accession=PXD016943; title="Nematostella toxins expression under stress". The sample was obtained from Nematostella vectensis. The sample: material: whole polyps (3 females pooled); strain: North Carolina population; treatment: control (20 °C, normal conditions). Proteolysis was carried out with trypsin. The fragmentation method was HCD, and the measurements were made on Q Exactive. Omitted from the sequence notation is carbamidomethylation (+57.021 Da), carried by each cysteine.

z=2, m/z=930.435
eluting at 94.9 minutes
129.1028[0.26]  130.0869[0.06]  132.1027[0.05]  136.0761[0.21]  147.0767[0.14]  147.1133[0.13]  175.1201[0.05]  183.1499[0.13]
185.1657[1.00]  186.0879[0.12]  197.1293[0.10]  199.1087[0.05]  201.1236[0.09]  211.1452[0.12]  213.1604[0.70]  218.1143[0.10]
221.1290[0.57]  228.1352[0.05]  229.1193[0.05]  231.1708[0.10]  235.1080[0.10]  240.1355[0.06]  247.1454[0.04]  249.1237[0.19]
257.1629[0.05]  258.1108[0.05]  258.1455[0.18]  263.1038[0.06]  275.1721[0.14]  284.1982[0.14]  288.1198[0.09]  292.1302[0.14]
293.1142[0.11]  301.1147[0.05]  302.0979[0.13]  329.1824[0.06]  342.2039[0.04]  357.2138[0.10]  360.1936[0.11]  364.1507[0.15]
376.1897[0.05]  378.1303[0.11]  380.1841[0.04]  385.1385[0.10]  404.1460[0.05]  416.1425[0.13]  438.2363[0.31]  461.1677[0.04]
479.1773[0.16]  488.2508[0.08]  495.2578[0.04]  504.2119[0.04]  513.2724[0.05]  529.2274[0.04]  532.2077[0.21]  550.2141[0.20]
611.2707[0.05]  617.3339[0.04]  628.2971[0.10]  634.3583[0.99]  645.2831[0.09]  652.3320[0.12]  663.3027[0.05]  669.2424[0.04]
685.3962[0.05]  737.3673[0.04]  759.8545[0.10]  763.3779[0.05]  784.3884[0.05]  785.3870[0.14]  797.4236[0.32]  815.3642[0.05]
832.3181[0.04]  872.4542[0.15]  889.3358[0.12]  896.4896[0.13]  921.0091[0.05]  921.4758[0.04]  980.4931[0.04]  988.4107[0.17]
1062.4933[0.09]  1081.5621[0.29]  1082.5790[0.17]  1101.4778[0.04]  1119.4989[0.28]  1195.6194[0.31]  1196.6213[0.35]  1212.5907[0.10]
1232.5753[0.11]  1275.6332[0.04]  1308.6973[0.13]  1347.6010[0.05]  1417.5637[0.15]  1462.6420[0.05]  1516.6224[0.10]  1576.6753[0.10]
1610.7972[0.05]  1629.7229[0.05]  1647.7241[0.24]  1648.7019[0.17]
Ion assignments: {"132.1027": "y1 +L", "231.1708": "y2 +V", "784.3884": "y7", "1062.4933": "y9 +YD", "1119.4989": "y10 +G", "1232.5753": "y11 +L", "1347.6010": "y12 +D", "1462.6420": "y13 +D", "1576.6753": "y14 +N", "1647.7241": "y15 +A", "213.1604": "b2 +IV", "284.1982": "b3 +A", "513.2724": "b5 +ND", "628.2971": "b6 +D", "1629.7229": "b15", "815.3642": "b15^2", "342.2039": "y3-H2O", "1101.4778": "y10-H2O", "495.2578": "b5-H2O", "611.2707": "b6-NH3", "663.3027": "b12-NH3^2", "185.1657": "a2", "288.1198": "internal-SAE", "301.1147": "internal-AND", "416.1425": "internal-ANDD", "136.0761": "imm. Y"}
Interpretation: IVANDDLGYDEHSAEVL
Certainty: 90%
Formula: C80H122N20O31 | Calculated monoisotopic mass: 1858.8585 Da | Bonds covered: 10 of 16 | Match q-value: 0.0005 | Protein's organism: Nematostella vectensis | Observed mass: 1858.855 Da | Termini: one end was not made by the enzyme | Order not shown by the fragments: I1-V2, Y9-D10, E11-E15